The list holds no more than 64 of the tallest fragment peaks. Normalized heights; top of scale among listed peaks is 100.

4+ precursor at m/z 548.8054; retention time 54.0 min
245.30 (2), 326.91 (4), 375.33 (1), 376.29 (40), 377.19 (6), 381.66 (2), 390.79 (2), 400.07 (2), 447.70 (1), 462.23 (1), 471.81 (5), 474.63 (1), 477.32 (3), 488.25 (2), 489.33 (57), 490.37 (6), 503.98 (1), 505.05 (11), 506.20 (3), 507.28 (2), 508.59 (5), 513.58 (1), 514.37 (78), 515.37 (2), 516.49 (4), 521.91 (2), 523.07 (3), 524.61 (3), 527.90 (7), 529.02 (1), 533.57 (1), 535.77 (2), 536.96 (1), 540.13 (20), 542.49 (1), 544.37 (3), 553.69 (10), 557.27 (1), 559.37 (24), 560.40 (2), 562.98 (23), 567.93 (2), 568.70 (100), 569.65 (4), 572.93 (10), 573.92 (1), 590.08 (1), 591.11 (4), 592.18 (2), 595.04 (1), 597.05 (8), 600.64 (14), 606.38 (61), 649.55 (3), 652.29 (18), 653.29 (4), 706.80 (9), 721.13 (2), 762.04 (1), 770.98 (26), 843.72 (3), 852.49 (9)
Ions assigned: y1 (376.29), y2 (489.33), y2++ (245.30), y3 (652.29), y4++ (390.79), b9++ (572.93), b12++ (706.80), b13++ (770.98), b14++ (852.49), b14+++ (568.70), b15+++ (606.38), b13+++ or b8-H2O++ (514.37), y1 iso1 (377.19), y2 iso1 (490.37), y3 iso1 (653.29)
Match: [TMT6plex]-VGVNGDHHVPGNQYLK[TMT6plex] (0.99)
Chemical formula: C92[13C]8H156N26[15N]2O27 | Matched intensity: 68% | Bonds covered: 5 of 15 | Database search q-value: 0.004 | Protein match: Phospholipid phosphatase-related protein type 4 (Plppr4, Q7TME0) | Organism: Mus musculus

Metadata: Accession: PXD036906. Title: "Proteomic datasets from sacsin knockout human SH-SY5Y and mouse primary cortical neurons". Sample from Mus musculus. The proteins had been digested by trypsin. The method of fragmentation was CID. MS2 resolution: low (0.5 m/z tolerance).